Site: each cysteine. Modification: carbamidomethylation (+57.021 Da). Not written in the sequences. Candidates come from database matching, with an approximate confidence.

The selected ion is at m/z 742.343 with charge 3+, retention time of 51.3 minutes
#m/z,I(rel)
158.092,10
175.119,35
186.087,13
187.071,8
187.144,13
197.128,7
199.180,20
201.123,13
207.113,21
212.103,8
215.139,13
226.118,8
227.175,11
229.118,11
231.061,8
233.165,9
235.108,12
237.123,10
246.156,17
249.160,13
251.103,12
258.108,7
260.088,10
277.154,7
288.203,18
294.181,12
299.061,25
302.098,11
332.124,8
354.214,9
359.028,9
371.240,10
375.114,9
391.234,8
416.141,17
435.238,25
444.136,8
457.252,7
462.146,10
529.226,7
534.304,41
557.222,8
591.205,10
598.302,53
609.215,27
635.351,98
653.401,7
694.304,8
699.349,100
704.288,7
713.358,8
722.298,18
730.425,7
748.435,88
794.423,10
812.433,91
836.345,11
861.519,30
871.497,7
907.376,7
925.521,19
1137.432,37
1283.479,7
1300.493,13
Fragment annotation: y1 = 175.119, y2 = 288.203, y3 = 435.238, y4 = 598.302, y5 = 699.349, y6 = 812.433, y7 = 925.521, b2 = 235.108, b6 = 609.215, b7 = 722.298, b8 = 836.345, b9 = 907.376, b11 = 1137.432, b12 = 1300.493, y1-NH3 = 158.092, y3-CH4SO = 371.240, y4-CH4SO = 534.304, y5-CH4SO = 635.351, y6-CH4SO = 748.435, y6-H2O = 794.423, y7-CH4SO = 861.519, b3-H2O = 332.124, b6-H2O = 591.205, b7-H2O = 704.288, b12-NH3 = 1283.479, a2 = 207.113, a7 = 694.304, int(NA) = 186.087, int(AD) = 187.071, int(LT-CO) = 187.144, int(LT-H2O) = 197.128, int(LL-CO) = 199.180, int(DI-CO) = 201.123, int(LT) = 215.139, int(LL) = 227.175, int(DI) = 229.118, int(DD) = 231.061, int(YL-CO) = 249.160, int(SDG) = 260.088, int(YL) = 277.154, int(ADD) = 302.098, int(DGSD) = 375.114, int(NADD) = 416.141
Hits:
#1 FSDGSDINADDYLLTYM(+15.99)LR (confidence 99%)
Elemental formula: C97H145N23O35S
Calculated mass: 2223.9994 Da
Matched intensity: 83%
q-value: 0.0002
Order taken from the database: F1-S2, D3-D6

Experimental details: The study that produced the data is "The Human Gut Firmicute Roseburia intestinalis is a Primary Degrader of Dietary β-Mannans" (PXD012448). The origin of the sample is Roseburia intestinalis L1-82. Sample details: strain: L1-82; genome: PRJNA30005; medium: YCFA with 0.5% acetylated galactoglucomannan; time: mid-exponential phase. The protein sample was treated with trypsin for digestion. Instrument: Q Exactive; fragmentation: HCD.